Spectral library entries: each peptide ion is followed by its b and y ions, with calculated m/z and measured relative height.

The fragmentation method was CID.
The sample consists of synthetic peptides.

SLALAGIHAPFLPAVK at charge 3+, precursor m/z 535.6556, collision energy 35
	m/z: 201.123 | h: 48 | annotation: b2
	m/z: 207.639 | h: 1 | annotation: y4²⁺
	m/z: 246.181 | h: 1 | annotation: y2
	m/z: 264.181 | h: 1 | annotation: y5²⁺
	m/z: 272.160 | h: 30 | annotation: b3
	m/z: 337.715 | h: 1 | annotation: y6²⁺
	m/z: 382.227 | h: 3 | annotation: b8²⁺
	m/z: 385.245 | h: 19 | annotation: b4
	m/z: 386.242 | h: 9 | annotation: y7²⁺
	m/z: 414.271 | h: 2 | annotation: y4
	m/z: 417.745 | h: 4 | annotation: b9²⁺
	m/z: 421.760 | h: 5 | annotation: y8²⁺
	m/z: 456.282 | h: 18 | annotation: b5
	m/z: 466.272 | h: 1 | annotation: b10²⁺
	m/z: 490.290 | h: 7 | annotation: y9²⁺
	m/z: 513.303 | h: 2 | annotation: b6
	m/z: 527.355 | h: 1 | annotation: y5
	m/z: 539.806 | h: 1 | annotation: b11²⁺
	m/z: 546.832 | h: 10 | annotation: y10²⁺
	m/z: 575.343 | h: 63 | annotation: y11²⁺
	m/z: 596.348 | h: 1 | annotation: b12²⁺
	m/z: 610.861 | h: 100 | annotation: y12²⁺
	m/z: 626.387 | h: 2 | annotation: b7
	m/z: 644.874 | h: 1 | annotation: b13²⁺
	m/z: 667.403 | h: 80 | annotation: y13²⁺
	m/z: 674.424 | h: 2 | annotation: y6
	m/z: 680.393 | h: 1 | annotation: b14²⁺
	m/z: 729.927 | h: 1 | annotation: b15²⁺
	m/z: 763.446 | h: 2 | annotation: b8
	m/z: 771.476 | h: 9 | annotation: y7
	m/z: 834.483 | h: 2 | annotation: b9
	m/z: 842.513 | h: 3 | annotation: y8
	m/z: 979.572 | h: 1 | annotation: y9
	m/z: 1078.604 | h: 1 | annotation: b11
	m/z: 1220.715 | h: 1 | annotation: y12

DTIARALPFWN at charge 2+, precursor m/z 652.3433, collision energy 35
	m/z: 217.082 | h: 1 | annotation: b2
	m/z: 279.156 | h: 1 | annotation: b5²⁺
	m/z: 319.140 | h: 4 | annotation: y2
	m/z: 330.166 | h: 1 | annotation: b3
	m/z: 371.216 | h: 1 | annotation: b7²⁺
	m/z: 401.203 | h: 1 | annotation: b4
	m/z: 419.743 | h: 1 | annotation: b8²⁺
	m/z: 466.208 | h: 1 | annotation: y3
	m/z: 493.277 | h: 1 | annotation: b9²⁺
	m/z: 544.306 | h: 2 | annotation: y9²⁺
	m/z: 557.304 | h: 1 | annotation: b5
	m/z: 563.261 | h: 95 | annotation: y4
	m/z: 586.317 | h: 22 | annotation: b10²⁺
	m/z: 628.341 | h: 4 | annotation: b6
	m/z: 676.345 | h: 2 | annotation: y5
	m/z: 741.425 | h: 100 | annotation: b7
	m/z: 747.382 | h: 1 | annotation: y6
	m/z: 838.478 | h: 1 | annotation: b8
	m/z: 903.484 | h: 1 | annotation: y7
	m/z: 974.521 | h: 1 | annotation: y8
	m/z: 985.547 | h: 7 | annotation: b9
	m/z: 1087.605 | h: 1 | annotation: y9
	m/z: 1171.626 | h: 3 | annotation: b10

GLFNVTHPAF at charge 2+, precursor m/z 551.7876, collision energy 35
	m/z: 166.086 | h: 10 | annotation: y1
	m/z: 171.113 | h: 3 | annotation: b2
	m/z: 237.123 | h: 20 | annotation: y2
	m/z: 318.181 | h: 8 | annotation: b3
	m/z: 334.176 | h: 56 | annotation: y3
	m/z: 336.179 | h: 1 | annotation: y6²⁺
	m/z: 385.203 | h: 1 | annotation: b7²⁺
	m/z: 393.201 | h: 1 | annotation: y7²⁺
	m/z: 432.224 | h: 6 | annotation: b4
	m/z: 433.730 | h: 1 | annotation: b8²⁺
	m/z: 466.735 | h: 68 | annotation: y8²⁺
	m/z: 469.248 | h: 30 | annotation: b9²⁺
	m/z: 471.235 | h: 32 | annotation: y4
	m/z: 523.277 | h: 11 | annotation: y9²⁺
	m/z: 531.293 | h: 51 | annotation: b5
	m/z: 572.283 | h: 100 | annotation: y5
	m/z: 632.340 | h: 18 | annotation: b6
	m/z: 671.351 | h: 20 | annotation: y6
	m/z: 769.399 | h: 58 | annotation: b7
	m/z: 785.394 | h: 29 | annotation: y7
	m/z: 866.452 | h: 1 | annotation: b8
	m/z: 932.462 | h: 21 | annotation: y8
	m/z: 937.489 | h: 23 | annotation: b9

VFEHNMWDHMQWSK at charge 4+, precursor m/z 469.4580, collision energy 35
	m/z: 147.113 | h: 2 | annotation: y1
	m/z: 234.145 | h: 4 | annotation: y2
	m/z: 247.144 | h: 90 | annotation: b2
	m/z: 257.126 | h: 12 | annotation: b4²⁺
	m/z: 314.148 | h: 14 | annotation: b5²⁺
	m/z: 340.165 | h: 29 | annotation: y5²⁺
	m/z: 373.168 | h: 5 | annotation: y8³⁺
	m/z: 376.187 | h: 2 | annotation: b3
	m/z: 379.668 | h: 12 | annotation: b6²⁺
	m/z: 399.503 | h: 31 | annotation: b9³⁺
	m/z: 408.695 | h: 56 | annotation: y6²⁺
	m/z: 416.848 | h: 7 | annotation: y9³⁺
	m/z: 420.224 | h: 12 | annotation: y3
	m/z: 443.183 | h: 20 | annotation: b10³⁺
	m/z: 454.862 | h: 20 | annotation: y10³⁺
	m/z: 472.708 | h: 1 | annotation: b7²⁺
	m/z: 500.548 | h: 88 | annotation: y11³⁺
	m/z: 513.246 | h: 12 | annotation: b4
	m/z: 530.221 | h: 12 | annotation: b8²⁺
	m/z: 547.896 | h: 3 | annotation: b12³⁺
	m/z: 548.283 | h: 32 | annotation: y4
	m/z: 559.248 | h: 95 | annotation: y8²⁺
	m/z: 576.906 | h: 13 | annotation: b13³⁺
	m/z: 592.585 | h: 24 | annotation: y13³⁺
	m/z: 598.751 | h: 43 | annotation: b9²⁺
	m/z: 624.768 | h: 62 | annotation: y9²⁺
	m/z: 627.289 | h: 9 | annotation: b5
	m/z: 664.271 | h: 6 | annotation: b10²⁺
	m/z: 679.323 | h: 30 | annotation: y5
	m/z: 681.790 | h: 100 | annotation: y10²⁺
	m/z: 728.300 | h: 13 | annotation: b11²⁺
	m/z: 750.319 | h: 75 | annotation: y11²⁺
	m/z: 758.329 | h: 9 | annotation: b6
	m/z: 814.840 | h: 4 | annotation: y12²⁺
	m/z: 816.382 | h: 8 | annotation: y6
	m/z: 821.340 | h: 6 | annotation: b12²⁺
	m/z: 864.856 | h: 1 | annotation: b13²⁺
	m/z: 931.409 | h: 2 | annotation: y7
	m/z: 944.408 | h: 1 | annotation: b7
	m/z: 1059.435 | h: 2 | annotation: b8
	m/z: 1117.488 | h: 1 | annotation: y8
	m/z: 1248.529 | h: 1 | annotation: y9

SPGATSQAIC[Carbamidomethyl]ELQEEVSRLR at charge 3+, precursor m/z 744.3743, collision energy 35
	m/z: 222.656 | h: 1 | annotation: y3²⁺
	m/z: 242.114 | h: 5 | annotation: b3
	m/z: 266.172 | h: 1 | annotation: y4²⁺
	m/z: 288.203 | h: 1 | annotation: y2
	m/z: 313.151 | h: 7 | annotation: b4
	m/z: 315.706 | h: 2 | annotation: y5²⁺
	m/z: 380.227 | h: 1 | annotation: y6²⁺
	m/z: 414.198 | h: 3 | annotation: b5
	m/z: 444.304 | h: 1 | annotation: y3
	m/z: 501.230 | h: 2 | annotation: b6
	m/z: 531.336 | h: 2 | annotation: y4
	m/z: 565.320 | h: 4 | annotation: y9²⁺
	m/z: 629.289 | h: 4 | annotation: b7
	m/z: 630.405 | h: 6 | annotation: y5
	m/z: 700.326 | h: 7 | annotation: b8
	m/z: 709.856 | h: 22 | annotation: y11²⁺
	m/z: 759.447 | h: 1 | annotation: y6
	m/z: 766.398 | h: 14 | annotation: y12²⁺
	m/z: 801.917 | h: 40 | annotation: y13²⁺
	m/z: 813.410 | h: 3 | annotation: b9
	m/z: 865.946 | h: 40 | annotation: y14²⁺
	m/z: 888.490 | h: 2 | annotation: y7
	m/z: 909.462 | h: 55 | annotation: y15²⁺
	m/z: 959.986 | h: 100 | annotation: y16²⁺
	m/z: 972.460 | h: 1 | annotation: b18²⁺
	m/z: 973.441 | h: 5 | annotation: b10
	m/z: 995.505 | h: 25 | annotation: y17²⁺
	m/z: 1016.548 | h: 7 | annotation: y8
	m/z: 1029.002 | h: 3 | annotation: b19²⁺
	m/z: 1072.542 | h: 2 | annotation: y19²⁺
	m/z: 1102.483 | h: 1 | annotation: b11
	m/z: 1129.632 | h: 1 | annotation: y9
	m/z: 1215.567 | h: 1 | annotation: b12
	m/z: 1258.675 | h: 1 | annotation: y10
	m/z: 1343.626 | h: 1 | annotation: b13
	m/z: 1472.669 | h: 1 | annotation: b14
	m/z: 1531.790 | h: 1 | annotation: y12
	m/z: 1601.711 | h: 1 | annotation: b15

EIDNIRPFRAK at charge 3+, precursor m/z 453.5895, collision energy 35
	m/z: 147.113 | h: 1 | annotation: y1
	m/z: 187.629 | h: 1 | annotation: y3²⁺
	m/z: 218.150 | h: 1 | annotation: y2
	m/z: 243.134 | h: 5 | annotation: b2
	m/z: 261.163 | h: 1 | annotation: y4²⁺
	m/z: 309.690 | h: 50 | annotation: y5²⁺
	m/z: 358.161 | h: 1 | annotation: b3
	m/z: 371.198 | h: 1 | annotation: b6²⁺
	m/z: 374.251 | h: 3 | annotation: y3
	m/z: 387.740 | h: 100 | annotation: y6²⁺
	m/z: 444.282 | h: 71 | annotation: y7²⁺
	m/z: 493.259 | h: 6 | annotation: b8²⁺
	m/z: 501.304 | h: 77 | annotation: y8²⁺
	m/z: 521.319 | h: 3 | annotation: y4
	m/z: 558.817 | h: 84 | annotation: y9²⁺
	m/z: 571.309 | h: 1 | annotation: b9²⁺
	m/z: 585.288 | h: 1 | annotation: b5
	m/z: 606.828 | h: 13 | annotation: b10²⁺
	m/z: 618.372 | h: 73 | annotation: y5
	m/z: 741.389 | h: 1 | annotation: b6
	m/z: 774.473 | h: 1 | annotation: y6